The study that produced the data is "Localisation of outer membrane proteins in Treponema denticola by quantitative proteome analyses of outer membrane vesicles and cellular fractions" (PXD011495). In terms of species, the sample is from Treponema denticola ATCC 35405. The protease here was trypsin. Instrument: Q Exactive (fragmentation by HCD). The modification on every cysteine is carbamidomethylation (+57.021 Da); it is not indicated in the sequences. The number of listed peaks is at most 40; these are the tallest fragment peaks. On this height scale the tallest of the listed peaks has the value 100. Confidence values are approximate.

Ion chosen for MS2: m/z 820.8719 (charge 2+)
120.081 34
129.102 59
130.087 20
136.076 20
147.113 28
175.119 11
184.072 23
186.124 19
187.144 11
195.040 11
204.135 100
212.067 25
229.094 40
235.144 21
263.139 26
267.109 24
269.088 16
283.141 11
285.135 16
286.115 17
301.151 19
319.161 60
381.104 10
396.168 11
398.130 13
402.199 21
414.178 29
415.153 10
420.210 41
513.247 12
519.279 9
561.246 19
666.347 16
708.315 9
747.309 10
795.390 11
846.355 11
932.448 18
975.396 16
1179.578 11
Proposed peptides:
  NNGEFFHEFVTDGK, 99%
Theoretical neutral mass: 1639.7267 Da | Error: +1.6 ppm | Cleavages seen: 11 of 13 | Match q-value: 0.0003 | Protein: Glycine cleavage system P protein, subunit 1 (gcvP1, Q73M84) | Precursor neutral mass: 1639.729 Da | Order not fixed by the main ion series: none
Peak identities:
204.135,y2
319.161,y3
129.102,y1-H2O
420.210,y4
229.094,b2
120.081,Imm-F
414.178,int. FHE
147.113,y1
212.067,b2-NH3
267.109,int. HE
402.199,y4-H2O
130.087,y1-NH3
301.151,y3-H2O
186.124,y2-H2O
561.246,int. EFFH
932.448,y8
286.115,b3
269.088,b3-NH3
975.396,b8
666.347,y6
285.135,int. FH
398.130,b4-NH3
513.247,int. HEFV
795.390,y7
396.168,int. FHE-H2O
846.355,b7
415.153,b4
519.279,y5